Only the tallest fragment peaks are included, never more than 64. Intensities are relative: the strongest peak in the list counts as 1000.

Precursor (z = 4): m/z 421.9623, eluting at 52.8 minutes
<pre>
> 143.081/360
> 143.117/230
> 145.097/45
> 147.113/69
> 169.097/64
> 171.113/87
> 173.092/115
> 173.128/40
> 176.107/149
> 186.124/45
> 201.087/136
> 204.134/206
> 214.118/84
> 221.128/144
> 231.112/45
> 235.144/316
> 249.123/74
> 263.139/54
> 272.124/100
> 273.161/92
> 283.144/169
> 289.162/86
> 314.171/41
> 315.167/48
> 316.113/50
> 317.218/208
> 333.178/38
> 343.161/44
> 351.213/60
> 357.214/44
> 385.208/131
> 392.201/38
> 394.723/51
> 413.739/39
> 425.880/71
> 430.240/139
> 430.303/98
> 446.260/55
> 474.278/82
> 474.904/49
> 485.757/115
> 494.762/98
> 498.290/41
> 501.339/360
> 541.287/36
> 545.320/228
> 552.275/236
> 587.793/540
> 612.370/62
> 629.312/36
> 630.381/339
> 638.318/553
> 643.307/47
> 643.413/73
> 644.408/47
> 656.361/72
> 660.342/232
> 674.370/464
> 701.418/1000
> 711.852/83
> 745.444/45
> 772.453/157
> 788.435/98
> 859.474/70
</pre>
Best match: VYFTADEAKDAGKGGR, probability 0.99
PTMs: none | Elemental formula: C73H113N21O25 | Calculated monoisotopic mass: 1683.8216 Da | Error: -0.9 ppm | Precursor neutral mass: 1683.820 Da | Order taken from the database: V1-Y2, G12-K13, G14-R16
Assigned peaks:
a2 235.144
b2 263.139
y6++ 273.161
y3 289.162
int AKD 315.167
int ADE 316.113
y12+++ 392.201
y8++ 394.723
y13+++ 425.880
y9++ 430.240
y5 474.278
y14+++ 474.904
y10-H2O++ 485.757
y10++ 494.762
y6 545.320
y11++ 552.275
y12++ 587.793
y13-H2O++ 629.312
y13++ 638.318
y7 660.342
y14++ 711.852
y8 788.435
y9 859.474
Another precursor seems to contribute: AAAEAIIGK, charge 2, m/z 422.25; its peaks: b2 143.081, y1 147.113, y2 204.134, b3 214.118, y3 317.218, b4 343.161, y4 430.303, y5 501.339, y6 630.381, y7 701.418, y8 772.453

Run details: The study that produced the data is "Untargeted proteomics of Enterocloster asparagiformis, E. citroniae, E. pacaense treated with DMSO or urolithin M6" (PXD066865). Recorded for this sample: material: cell lysate; treatment: vehicle (DMSO); time: 4 h. Digestion enzyme: trypsin. Instrument of acquisition: Orbitrap Fusion.